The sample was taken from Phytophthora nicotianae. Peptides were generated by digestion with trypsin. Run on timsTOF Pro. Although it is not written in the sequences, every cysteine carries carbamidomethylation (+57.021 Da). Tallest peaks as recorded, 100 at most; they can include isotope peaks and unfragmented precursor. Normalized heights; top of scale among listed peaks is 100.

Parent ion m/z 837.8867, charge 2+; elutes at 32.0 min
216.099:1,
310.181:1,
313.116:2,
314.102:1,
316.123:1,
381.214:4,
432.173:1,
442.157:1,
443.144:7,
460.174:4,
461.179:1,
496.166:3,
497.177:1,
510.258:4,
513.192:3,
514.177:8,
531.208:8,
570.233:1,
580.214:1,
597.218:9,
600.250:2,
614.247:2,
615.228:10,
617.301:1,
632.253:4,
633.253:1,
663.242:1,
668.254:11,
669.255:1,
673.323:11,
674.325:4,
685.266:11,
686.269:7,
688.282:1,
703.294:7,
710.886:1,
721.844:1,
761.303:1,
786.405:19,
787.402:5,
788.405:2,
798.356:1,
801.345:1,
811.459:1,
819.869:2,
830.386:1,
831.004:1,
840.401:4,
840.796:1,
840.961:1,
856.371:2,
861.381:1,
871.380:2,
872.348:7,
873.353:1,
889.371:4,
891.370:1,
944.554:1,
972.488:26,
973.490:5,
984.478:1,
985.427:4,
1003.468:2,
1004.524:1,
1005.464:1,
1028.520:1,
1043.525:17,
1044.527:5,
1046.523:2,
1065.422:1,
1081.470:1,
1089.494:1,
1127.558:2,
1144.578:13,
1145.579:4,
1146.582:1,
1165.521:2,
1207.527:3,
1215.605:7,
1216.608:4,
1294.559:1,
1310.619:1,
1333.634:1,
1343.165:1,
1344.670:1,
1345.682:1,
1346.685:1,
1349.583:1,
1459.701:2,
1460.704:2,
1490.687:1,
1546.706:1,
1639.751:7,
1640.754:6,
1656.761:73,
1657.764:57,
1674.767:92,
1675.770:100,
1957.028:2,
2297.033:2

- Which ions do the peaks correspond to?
  y2+ +YK 310.181, y3+ +A 381.214, y4+ +E 510.258, y5+ +Y 673.323, y6+ +L 786.405, y7+ +W 972.488, y8+ +A 1043.525, y9+ +T 1144.578, y10+ +A 1215.605, y11+ +E 1344.670, y12+ +D 1459.701, y13+ +S 1546.706, b2+ +QS 216.099, b4+ +DE 460.174, b5+ +A 531.208, b6+ +T 632.253, b7+ +A 703.294, b8+ +W 889.371, b10+ +LY 1165.521, b11+ +E 1294.559, y9-NH3+ 1127.558, y12-NH3++ 721.844, b3-H2O+ 313.116, b3-NH3+ 314.102, b4-H2O+ 442.157, b4-NH3+ 443.144, b5-H2O+ 513.192, b5-NH3+ 514.177, b6-H2O+ 614.247, b6-NH3+ 615.228, b8-NH3+ 872.348, b9-NH3+ 985.427, a4+ 432.173, a8+ 861.381, p+ 1674.767, b4+ 13C 461.179, b6+ 13C 633.253, y5+ 13C 674.325, y6+ 13C 787.402, y6+ 13C2 788.405, b8-NH3+ 13C 873.353, y7+ 13C 973.490, y8+ 13C 1044.527, y9+ 13C 1145.579, y9+ 13C2 1146.582, y10+ 13C 1216.608, y11+ 13C 1345.682, y11+ 13C2 1346.685, y12+ 13C 1460.704, p+ 13C 1675.770

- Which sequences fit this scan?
  QSDEATAWLYEAYK (confidence 99%)

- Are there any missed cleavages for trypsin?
  No missed sites.

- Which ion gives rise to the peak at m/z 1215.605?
  The ion observed at m/z 1215.605 is y10+. It represents the last 10 residues (ATAWLYEAYK), charge 1+.

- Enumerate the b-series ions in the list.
  b2, b4, b5, b6, b7, b8, b10 and b11.